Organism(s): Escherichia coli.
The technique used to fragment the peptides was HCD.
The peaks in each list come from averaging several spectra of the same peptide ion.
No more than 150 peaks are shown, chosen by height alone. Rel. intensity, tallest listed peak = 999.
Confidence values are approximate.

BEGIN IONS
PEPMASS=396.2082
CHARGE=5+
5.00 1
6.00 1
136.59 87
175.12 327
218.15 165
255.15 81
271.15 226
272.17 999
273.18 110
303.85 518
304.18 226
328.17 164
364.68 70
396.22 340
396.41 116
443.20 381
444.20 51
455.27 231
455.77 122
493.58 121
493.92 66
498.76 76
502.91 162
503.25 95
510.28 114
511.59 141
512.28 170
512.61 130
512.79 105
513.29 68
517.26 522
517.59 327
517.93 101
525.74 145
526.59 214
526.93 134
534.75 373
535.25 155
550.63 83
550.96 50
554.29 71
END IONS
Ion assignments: 175.12 y1 +R, 272.17 y2 +P, 136.59 y2++, 455.27 y8++, 303.85 y8+++, 512.79 y9++ +N[Deamidated], 512.28 y13+++, 550.63 y14+++ +N[Deamidated], 271.15 b3 +RGG, 328.17 b4 +G, 443.20 b5 +N[Deamidated], 364.68 b7++ +ER, 534.75 b10++ +PQN[Deamidated], 502.91 b14+++, 526.59 b15+++ +A, 255.15 y2-NH3, 525.74 b10-H2O++, 273.18 y2 M+1, 304.18 y8+++ M+1, 444.20 b5 M+1, 455.77 y8++ M+1, 503.25 b14+++ M+1, 512.61 y13+++ M+1, 513.29 y9++ M+1, 526.93 b15+++ M+1, 535.25 b10++ M+1, 550.96 y14+++ M+1
Sequences that fit:
- RGGGN[Deamidated]ERPQN[Deamidated]NRPAAKPR, 95%
PTMs: deamidation on N5 and deamidation on N10 | Molecular formula: C79H133N33O27 | Explained intensity: 72% | Bonds covered: 10 of 17 | Source protein: Protein YhgF (yhgF, P46837) | Order not shown by the fragments: R1-G3, E6-R7, P8-Q9, N11-A14